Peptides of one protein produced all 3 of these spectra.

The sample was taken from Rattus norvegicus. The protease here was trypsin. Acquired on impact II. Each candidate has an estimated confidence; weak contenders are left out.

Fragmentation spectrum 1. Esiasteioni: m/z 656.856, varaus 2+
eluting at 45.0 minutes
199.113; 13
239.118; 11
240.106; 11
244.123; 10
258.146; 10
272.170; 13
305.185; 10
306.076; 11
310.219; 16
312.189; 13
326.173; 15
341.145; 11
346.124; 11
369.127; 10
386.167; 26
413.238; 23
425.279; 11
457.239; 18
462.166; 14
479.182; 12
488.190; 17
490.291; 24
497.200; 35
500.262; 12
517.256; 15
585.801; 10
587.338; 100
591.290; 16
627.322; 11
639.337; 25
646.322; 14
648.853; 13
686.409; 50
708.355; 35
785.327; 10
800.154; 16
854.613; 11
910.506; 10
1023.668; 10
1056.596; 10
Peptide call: QQEQLVPTLEK
Reliability: firm
Peak identities:
587.338 y5
686.409 y6
497.200 b4-17
708.355 b6-18
386.167 b3
490.291 y4
239.118 b2-18
627.322 b5
1056.596 y9
258.146 y2-18

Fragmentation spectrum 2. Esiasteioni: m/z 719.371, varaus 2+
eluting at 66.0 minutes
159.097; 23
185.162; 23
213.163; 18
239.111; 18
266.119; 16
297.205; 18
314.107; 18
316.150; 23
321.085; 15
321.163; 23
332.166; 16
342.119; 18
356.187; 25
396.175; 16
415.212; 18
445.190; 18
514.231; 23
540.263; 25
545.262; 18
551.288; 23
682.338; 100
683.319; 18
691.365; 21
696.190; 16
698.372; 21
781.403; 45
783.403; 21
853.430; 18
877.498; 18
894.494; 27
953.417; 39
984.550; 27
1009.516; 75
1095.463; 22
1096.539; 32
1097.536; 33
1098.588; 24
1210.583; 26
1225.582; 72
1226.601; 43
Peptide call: VLESDLVMNVYR
Reliability: firm
Peak identities:
682.338 y5
1009.516 y8
1225.582 y10
781.403 y6
1097.536 y9 iso1
1096.539 y9
894.494 y7
540.263 y9-17^2+
551.288 y4
185.162 a2
316.150 int(SDL)
445.190 int(LESD)
213.163 b2

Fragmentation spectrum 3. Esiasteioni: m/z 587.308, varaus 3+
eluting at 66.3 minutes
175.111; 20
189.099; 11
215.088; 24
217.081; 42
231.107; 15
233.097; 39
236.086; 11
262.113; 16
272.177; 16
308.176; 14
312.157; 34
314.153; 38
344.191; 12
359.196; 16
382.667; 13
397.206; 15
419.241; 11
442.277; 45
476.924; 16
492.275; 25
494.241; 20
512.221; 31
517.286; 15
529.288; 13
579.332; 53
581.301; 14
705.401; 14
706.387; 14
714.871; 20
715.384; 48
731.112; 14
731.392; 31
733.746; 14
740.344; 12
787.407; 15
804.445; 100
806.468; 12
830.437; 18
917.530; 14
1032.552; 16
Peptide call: MTVPGLEDLPQHGLPR
Reliability: firm
Peak identities:
804.445 y7
579.332 y5
442.277 y4
233.097 b2
314.153 b3-18
215.088 b2-18
714.871 y13^2+
476.924 y13^3+
1032.552 y9
397.206 int(PGLE)
787.407 y7-17
917.530 y8
581.301 y10^2+

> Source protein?
Fatty acid synthase (Fasn, P12785).